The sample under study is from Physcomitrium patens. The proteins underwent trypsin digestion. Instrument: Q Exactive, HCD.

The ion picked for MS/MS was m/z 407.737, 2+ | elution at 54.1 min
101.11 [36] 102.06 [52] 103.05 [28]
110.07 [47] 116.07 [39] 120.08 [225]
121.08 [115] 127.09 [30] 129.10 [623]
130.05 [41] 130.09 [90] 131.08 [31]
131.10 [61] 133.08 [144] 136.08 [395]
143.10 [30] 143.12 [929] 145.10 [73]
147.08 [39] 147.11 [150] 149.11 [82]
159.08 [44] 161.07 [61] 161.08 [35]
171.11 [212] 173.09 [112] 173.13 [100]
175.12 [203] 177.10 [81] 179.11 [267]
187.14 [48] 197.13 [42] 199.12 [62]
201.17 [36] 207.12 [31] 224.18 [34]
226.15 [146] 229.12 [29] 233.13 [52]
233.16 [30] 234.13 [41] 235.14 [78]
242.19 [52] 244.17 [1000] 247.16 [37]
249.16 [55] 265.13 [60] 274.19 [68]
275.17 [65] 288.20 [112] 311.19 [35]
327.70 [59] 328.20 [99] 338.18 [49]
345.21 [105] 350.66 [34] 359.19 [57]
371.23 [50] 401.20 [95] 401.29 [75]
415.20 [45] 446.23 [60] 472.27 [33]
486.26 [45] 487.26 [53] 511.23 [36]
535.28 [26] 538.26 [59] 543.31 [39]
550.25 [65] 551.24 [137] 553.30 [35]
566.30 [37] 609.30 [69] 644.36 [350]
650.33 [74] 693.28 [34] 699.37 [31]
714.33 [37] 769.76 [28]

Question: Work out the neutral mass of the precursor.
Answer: A neutral mass of 813.459 Da follows from (m/z − 1.00728) × 2.

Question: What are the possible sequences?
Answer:
1. AVTALDPK | almost certain, 99%

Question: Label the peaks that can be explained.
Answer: 101.11: Imm-K, 129.10: y1-H2O, 130.09: y1-NH3, 143.12: a2, 147.11: y1, 171.11: b2, 226.15: y2-H2O, 244.17: y2, 359.19: y3, 401.20: int TALD, 472.27: y4, 543.31: y5, 553.30: b6-H2O, 644.36: y6

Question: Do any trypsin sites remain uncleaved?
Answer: Missed cleavages: none.

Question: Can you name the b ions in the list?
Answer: b2.

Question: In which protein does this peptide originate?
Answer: Phosphoribulokinase (LOC112295397, A9TRN4), residues 142 to 149.